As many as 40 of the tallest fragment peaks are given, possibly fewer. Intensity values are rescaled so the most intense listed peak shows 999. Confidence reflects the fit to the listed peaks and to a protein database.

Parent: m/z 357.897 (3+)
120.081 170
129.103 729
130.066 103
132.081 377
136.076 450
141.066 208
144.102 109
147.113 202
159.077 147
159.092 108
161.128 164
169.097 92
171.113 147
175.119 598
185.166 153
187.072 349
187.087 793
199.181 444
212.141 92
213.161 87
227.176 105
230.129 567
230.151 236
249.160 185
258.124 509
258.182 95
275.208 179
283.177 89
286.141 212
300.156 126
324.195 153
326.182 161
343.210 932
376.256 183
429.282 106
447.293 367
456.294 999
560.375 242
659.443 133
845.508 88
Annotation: 147.113 [y1]; 275.208 [y2]; 376.256 [y3]; 447.293 [y4]; 560.375 [y5]; 659.443 [y6]; 845.508 [y8]; 227.176 [b2]; 129.103 [y1-H2O]; 258.182 [y2-NH3]; 429.282 [y4-H2O]; 199.181 [a2]
Plausible peptides:
  LLGEVLATKK (firm)
PTMs: none
Calculated mass: 1070.6699 Da
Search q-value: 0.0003
Species: Neurospora crassa

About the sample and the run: Source organism: Neurospora crassa. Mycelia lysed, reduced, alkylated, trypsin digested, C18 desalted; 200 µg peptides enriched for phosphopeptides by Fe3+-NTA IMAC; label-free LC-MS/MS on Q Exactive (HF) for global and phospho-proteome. Experimental condition: strain: FGSC 2489; genotype: wild type; medium: Vogel's salts, pre-grown on 2% sucrose; treatment: cellobiose; dose: 0.5%; time: 2 minute. Proteolysis was carried out with trypsin.